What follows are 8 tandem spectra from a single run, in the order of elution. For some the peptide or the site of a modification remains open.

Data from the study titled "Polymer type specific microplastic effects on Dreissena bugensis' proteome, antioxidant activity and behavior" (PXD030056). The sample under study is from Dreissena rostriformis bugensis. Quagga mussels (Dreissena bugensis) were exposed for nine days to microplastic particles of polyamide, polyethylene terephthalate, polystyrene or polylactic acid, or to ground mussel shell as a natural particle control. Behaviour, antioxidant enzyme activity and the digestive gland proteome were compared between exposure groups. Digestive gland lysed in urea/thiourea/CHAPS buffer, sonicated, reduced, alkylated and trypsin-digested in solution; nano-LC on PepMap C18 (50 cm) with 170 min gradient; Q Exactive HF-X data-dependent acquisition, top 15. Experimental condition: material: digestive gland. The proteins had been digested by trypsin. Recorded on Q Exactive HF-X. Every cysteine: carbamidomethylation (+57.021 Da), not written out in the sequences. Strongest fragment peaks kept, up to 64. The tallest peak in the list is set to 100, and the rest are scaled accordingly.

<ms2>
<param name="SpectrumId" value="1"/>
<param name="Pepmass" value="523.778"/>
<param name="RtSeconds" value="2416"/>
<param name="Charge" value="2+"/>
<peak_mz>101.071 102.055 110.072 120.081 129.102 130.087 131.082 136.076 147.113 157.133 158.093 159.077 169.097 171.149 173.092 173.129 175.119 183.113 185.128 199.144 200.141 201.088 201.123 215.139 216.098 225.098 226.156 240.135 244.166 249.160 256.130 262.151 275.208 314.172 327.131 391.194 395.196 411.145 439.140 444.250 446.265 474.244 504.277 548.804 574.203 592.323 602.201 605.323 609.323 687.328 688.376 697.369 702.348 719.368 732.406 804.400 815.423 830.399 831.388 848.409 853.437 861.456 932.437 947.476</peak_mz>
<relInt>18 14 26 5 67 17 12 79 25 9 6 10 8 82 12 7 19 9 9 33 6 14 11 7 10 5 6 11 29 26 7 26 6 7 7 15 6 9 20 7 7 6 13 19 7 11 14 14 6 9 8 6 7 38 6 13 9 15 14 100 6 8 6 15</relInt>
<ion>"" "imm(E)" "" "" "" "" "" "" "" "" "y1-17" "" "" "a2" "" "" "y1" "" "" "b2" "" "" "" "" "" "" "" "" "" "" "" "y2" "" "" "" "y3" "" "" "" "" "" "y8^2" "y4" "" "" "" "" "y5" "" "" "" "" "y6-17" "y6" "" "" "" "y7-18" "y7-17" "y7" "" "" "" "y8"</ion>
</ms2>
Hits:
#1 VVENTLESR (99%)
Modified residues: none
Theoretical neutral mass: 1045.5404 Da

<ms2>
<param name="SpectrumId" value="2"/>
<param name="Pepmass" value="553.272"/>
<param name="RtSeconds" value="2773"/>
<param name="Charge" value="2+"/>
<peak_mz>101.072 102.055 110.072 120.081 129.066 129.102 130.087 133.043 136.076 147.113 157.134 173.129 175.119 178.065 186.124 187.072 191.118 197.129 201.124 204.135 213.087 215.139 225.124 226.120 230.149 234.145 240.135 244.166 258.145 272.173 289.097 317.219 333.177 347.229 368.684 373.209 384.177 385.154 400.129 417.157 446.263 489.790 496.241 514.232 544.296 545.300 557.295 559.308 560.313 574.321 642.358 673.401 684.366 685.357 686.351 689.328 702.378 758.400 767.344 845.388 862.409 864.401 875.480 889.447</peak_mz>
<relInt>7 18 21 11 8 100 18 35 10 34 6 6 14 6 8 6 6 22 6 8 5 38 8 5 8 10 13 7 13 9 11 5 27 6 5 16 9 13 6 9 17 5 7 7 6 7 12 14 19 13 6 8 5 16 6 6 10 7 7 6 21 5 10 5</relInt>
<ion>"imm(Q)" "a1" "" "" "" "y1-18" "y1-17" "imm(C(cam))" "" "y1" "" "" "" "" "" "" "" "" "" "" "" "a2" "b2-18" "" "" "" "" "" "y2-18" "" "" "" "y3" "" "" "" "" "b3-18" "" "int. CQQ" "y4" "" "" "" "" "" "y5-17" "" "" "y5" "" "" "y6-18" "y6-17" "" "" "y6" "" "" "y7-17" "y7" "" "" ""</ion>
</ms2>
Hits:
#1 ELCQQLGEK at M+1 (99%)
Modified residues: only the fixed ones
Theoretical neutral mass: 1103.5281 Da

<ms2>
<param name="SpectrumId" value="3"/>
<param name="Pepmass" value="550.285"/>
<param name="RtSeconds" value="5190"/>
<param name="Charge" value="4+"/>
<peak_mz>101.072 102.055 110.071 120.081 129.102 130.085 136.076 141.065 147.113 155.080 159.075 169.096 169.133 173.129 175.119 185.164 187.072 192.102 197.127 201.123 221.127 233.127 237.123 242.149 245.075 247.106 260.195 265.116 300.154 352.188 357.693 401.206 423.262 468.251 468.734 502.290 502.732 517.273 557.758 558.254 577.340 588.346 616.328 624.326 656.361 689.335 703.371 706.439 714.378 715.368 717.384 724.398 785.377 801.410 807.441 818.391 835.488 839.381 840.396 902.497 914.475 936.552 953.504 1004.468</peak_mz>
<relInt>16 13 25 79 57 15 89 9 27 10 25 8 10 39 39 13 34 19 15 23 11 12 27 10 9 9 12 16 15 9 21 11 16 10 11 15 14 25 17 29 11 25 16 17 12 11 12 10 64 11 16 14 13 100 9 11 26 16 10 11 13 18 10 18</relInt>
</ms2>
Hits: no confident match

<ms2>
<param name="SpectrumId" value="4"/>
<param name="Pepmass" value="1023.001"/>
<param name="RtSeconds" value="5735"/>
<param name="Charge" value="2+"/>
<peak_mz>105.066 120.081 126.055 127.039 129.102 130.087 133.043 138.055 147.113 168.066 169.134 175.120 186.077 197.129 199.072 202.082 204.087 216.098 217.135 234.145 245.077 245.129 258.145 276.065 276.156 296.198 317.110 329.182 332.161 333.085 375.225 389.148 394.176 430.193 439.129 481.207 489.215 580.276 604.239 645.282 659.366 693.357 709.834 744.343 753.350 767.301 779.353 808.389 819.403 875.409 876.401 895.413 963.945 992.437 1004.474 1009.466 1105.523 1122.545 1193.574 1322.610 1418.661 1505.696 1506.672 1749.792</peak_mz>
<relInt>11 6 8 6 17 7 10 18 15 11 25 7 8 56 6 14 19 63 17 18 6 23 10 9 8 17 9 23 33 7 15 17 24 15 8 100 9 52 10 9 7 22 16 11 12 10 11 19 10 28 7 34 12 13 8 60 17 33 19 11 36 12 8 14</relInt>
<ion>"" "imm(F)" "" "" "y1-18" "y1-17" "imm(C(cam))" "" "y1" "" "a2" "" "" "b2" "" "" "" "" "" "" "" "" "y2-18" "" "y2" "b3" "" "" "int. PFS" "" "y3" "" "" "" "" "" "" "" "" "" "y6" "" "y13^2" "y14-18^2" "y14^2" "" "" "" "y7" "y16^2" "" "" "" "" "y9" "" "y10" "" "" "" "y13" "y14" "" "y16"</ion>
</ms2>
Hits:
#1 VPVPFSPTDTNACNGIVEK (99%)
Modified residues: only the fixed ones
Theoretical neutral mass: 2043.9935 Da

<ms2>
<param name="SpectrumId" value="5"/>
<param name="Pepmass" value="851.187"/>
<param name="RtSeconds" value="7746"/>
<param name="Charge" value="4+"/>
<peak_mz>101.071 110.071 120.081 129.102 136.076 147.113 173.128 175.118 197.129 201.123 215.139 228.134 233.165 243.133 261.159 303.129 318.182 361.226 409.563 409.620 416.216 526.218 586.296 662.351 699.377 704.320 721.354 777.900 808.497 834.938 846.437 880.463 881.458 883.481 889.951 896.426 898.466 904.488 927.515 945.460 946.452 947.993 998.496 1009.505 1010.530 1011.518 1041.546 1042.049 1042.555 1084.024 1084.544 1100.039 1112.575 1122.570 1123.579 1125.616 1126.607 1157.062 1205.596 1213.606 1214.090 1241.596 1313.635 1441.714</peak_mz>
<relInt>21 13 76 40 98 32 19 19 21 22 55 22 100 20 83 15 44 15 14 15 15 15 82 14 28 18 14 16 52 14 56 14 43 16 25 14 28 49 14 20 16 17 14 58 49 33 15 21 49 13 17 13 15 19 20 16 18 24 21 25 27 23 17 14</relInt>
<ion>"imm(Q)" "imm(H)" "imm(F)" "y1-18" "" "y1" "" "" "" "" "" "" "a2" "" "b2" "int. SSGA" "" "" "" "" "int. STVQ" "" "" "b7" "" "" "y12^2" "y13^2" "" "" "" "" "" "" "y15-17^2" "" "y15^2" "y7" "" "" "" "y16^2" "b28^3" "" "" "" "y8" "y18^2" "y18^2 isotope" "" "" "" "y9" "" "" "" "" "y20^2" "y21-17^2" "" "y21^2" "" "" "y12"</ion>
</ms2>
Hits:
#1 IFVSSGAITVNN(deam)DSTVQLLAEEAHPLERFDK (55%)
#2 IFVSSGAITVN(deam)NDSTVQLLAEEAHPLERFDK (15%)
#3 IFVSSGAITVNNDSTVQLLAEEAHPLERFDK at M+1 (5%)

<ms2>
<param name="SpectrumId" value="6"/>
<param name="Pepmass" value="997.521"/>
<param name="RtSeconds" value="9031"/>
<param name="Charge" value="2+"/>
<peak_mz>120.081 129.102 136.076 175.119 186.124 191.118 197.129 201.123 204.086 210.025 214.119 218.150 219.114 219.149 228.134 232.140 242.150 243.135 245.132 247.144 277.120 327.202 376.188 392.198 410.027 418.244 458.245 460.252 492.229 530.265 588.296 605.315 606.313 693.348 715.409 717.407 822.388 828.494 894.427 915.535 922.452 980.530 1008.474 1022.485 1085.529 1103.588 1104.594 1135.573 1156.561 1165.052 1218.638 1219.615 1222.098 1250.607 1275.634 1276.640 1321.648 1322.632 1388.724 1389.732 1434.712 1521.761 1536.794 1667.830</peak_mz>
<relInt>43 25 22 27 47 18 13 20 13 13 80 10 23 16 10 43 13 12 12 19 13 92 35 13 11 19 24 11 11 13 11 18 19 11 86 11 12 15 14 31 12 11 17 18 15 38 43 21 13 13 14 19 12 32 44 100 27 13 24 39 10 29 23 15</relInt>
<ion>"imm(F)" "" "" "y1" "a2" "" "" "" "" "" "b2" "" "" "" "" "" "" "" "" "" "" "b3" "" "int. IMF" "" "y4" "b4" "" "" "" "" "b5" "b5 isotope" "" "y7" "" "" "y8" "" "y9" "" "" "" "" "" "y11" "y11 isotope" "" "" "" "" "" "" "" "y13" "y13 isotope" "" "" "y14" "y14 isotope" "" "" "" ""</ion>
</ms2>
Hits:
#1 NVIMFLGDGMSIPTVTAAR at M+1 (99%)
Modified residues: none
Theoretical neutral mass: 1992.0173 Da

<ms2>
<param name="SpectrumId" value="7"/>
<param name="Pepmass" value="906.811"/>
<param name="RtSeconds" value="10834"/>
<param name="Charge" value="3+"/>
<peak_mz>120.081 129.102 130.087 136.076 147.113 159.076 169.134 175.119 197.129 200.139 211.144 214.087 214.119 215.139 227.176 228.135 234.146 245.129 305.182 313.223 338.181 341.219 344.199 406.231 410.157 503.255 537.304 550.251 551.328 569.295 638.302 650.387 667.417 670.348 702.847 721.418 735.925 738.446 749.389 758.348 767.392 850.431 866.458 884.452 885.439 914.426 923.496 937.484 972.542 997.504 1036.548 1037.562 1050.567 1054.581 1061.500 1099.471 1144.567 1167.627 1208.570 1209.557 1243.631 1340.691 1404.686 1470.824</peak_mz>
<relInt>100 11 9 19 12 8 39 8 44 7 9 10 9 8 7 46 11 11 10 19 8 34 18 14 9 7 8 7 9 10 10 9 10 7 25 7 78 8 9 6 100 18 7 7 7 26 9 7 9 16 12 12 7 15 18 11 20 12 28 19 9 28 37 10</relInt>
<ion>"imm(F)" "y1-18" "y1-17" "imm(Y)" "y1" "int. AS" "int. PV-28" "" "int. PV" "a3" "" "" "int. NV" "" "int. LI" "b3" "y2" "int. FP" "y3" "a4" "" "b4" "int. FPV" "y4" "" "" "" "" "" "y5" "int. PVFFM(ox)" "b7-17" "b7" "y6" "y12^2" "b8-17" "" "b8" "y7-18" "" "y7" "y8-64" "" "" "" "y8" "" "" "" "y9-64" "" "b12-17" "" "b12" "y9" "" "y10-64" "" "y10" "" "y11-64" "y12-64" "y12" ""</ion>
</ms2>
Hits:
#1 GGLIINVASTAGLFPVFFM(ox)PTYTASK (99%)
Modified residues: oxidation on M19
Theoretical neutral mass: 2717.4139 Da

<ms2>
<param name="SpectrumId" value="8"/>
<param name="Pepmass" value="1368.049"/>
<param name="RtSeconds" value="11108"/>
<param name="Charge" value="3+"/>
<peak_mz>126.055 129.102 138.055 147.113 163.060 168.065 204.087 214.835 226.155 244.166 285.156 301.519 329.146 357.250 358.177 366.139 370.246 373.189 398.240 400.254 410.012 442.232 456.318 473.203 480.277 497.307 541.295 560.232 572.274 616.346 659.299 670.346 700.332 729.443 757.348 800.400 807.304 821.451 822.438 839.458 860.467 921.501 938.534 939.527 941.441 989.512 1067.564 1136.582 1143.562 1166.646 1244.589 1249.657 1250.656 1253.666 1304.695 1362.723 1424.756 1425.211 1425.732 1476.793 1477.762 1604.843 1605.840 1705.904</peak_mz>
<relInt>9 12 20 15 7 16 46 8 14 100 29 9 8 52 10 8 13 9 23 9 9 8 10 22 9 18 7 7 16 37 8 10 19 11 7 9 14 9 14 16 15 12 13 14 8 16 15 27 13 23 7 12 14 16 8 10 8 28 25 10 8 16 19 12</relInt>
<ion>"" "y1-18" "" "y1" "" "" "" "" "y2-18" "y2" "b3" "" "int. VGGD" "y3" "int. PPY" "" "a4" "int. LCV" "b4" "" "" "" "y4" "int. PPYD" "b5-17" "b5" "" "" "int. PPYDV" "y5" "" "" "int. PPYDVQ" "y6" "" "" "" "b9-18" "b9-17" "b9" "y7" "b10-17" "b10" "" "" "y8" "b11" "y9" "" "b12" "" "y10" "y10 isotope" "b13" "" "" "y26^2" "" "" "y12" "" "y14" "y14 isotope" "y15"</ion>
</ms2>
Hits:
#1 GLNIVGGDLVEVSPPYDVQGTTALTGANLLFEMLCVLPK at M+1 (95%)
Modified residues: only the fixed ones
Theoretical neutral mass: 4100.1214 Da